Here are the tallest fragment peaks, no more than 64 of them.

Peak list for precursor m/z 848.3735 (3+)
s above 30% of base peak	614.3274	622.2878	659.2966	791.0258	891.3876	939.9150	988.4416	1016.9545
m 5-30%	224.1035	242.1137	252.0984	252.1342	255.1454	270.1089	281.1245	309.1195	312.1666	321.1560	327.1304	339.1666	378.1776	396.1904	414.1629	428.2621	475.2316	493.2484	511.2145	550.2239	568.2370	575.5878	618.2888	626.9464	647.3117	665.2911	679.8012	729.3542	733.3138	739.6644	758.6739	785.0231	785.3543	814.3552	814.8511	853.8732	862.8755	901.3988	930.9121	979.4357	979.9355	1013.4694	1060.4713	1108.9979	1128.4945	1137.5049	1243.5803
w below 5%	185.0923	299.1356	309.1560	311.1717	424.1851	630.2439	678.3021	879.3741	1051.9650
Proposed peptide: GDPGPSGPPGPPGDDGERGDDGEVGPR (99%)
Mods: none; Theoretical neutral mass: 2542.0957 Da; Matched intensity: 78%; Bonds covered: 17 of 26; Protein: Collagen alpha-1(V) chain (COL5A1, P20908); Species: Homo sapiens; Measured neutral mass: 2542.099 Da
Marked peaks: y25^3 at 791.03, y19^2 at 939.92, y20^2 at 988.44, y6 at 614.33, y12^2 at 622.29, y21^2 at 1016.95, y18^2 at 891.39, y13^2 at 679.80, y17^2 at 862.88, y22^2 at 1060.47, y4 at 428.26, y20-NH3^2 at 979.94, y7 at 729.35, b7 at 568.24, a5 at 396.19, y24^3 at 758.67, y23^2 at 1109.00, y24^2 at 1137.50, y20-H2O^2 at 979.44, y16^2 iso1 at 814.85, int PGPS at 339.17, y16^2 at 814.36, a3 at 242.11, b4 at 327.13, b6 at 511.21, y24-H2O^2 at 1128.49, y9 at 901.40, y3-NH3 at 312.17, b12 at 1013.47, b4-H2O at 309.12, b7-H2O at 550.22, y17-H2O^2 at 853.87, b3 at 270.11, b3-H2O at 252.10, y19-H2O^2 at 930.91, b8 at 665.29, int PGP at 252.13, y2-NH3 at 255.15, y22-NH3^2 at 1051.97, int GPPG at 309.16, a4 at 299.14, int PS at 185.09, b5 at 424.19

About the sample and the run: The sample comes from Homo sapiens. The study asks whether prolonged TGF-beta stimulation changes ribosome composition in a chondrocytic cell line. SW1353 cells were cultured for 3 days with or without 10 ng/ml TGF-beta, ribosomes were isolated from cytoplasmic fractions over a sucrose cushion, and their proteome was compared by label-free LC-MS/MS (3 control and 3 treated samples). Conditions of this sample: strain: SW1353; material: isolated ribosomes (cytoplasmic fraction); treatment: TGF-beta3; dose: 10 ng/ml; time: 3 days; medium: DMEM high glucose with 10% fetal calf serum; extract: sucrose cushion ribosome pellet. Digested with trypsin. Data acquired on Q Exactive HF.